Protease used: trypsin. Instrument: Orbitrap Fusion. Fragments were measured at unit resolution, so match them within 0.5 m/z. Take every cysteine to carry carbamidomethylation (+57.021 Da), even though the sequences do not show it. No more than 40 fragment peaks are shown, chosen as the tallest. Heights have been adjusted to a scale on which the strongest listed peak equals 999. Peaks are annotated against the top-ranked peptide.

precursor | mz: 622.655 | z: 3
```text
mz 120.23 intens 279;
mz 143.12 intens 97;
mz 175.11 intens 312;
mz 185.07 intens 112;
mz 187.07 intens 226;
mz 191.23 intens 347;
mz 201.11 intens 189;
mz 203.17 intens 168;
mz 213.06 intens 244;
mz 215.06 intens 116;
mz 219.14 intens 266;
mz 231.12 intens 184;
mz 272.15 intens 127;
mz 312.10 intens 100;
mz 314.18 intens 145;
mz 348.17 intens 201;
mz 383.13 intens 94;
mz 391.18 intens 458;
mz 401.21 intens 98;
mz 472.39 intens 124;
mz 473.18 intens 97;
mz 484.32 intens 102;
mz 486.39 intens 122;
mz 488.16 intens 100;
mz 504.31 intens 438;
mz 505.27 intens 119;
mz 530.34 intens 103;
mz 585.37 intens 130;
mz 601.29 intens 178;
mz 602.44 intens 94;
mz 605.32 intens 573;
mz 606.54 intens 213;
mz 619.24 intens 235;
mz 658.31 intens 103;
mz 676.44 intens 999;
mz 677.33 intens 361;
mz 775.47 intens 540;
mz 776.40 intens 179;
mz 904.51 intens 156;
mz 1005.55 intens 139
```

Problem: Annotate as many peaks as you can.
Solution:
ion	m/z
y1	175.11
y3	391.18
y4	504.31
y5	605.32
y6	676.44
y7	775.47
y8	904.51
y9	1005.55
b2	219.14
b3	348.17
b4++	231.12
b6	619.24
y4-H2O	486.39
y6-H2O	658.31
b2-H2O	201.11
b5-H2O	530.34
b6-H2O	601.29
a2	191.23
y4 isotope	505.27
b6-H2O isotope	602.44
y6 isotope	677.33
y7 isotope	776.40

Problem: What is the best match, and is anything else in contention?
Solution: FAELSALETEVATLSER
Estimated confidence: almost certain, 99%

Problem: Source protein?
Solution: Transcriptional regulatory protein PdtaR (MSMEG_3246, A0QXB9), residues 130 to 146.